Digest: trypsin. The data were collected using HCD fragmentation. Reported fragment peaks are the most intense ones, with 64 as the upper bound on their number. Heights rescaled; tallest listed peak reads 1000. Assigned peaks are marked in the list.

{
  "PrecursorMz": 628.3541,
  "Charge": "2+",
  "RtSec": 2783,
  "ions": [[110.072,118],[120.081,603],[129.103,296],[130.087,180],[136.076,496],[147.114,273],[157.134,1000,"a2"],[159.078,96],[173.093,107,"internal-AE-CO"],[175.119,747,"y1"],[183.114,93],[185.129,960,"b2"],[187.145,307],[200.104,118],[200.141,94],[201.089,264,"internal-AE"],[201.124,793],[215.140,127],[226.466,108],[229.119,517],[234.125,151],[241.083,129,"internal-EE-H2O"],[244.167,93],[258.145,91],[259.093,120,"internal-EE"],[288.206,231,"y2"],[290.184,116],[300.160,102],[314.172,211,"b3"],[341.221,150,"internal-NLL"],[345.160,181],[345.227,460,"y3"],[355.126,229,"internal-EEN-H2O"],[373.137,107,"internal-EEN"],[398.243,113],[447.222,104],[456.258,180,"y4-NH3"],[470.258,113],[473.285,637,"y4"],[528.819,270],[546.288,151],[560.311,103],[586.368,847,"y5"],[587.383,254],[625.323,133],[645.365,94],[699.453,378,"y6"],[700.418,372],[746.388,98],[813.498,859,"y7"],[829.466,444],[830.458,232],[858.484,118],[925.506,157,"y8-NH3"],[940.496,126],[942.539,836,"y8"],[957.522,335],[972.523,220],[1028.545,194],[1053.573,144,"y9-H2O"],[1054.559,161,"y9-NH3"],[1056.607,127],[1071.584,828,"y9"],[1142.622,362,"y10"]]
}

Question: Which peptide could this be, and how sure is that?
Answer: LAEENLLQGIR
Est. probability: 0.99

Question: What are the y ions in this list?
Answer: y1, y2, y3, y4, y5, y6, y7, y8, y9 and y10.

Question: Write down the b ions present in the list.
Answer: b2 and b3.

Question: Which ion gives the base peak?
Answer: Ion: a2. m/z: 157.134. Corresponds to the first 2 residues (LA), charge 1+, minus CO.

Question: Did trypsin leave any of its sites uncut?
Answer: Missed sites: 0.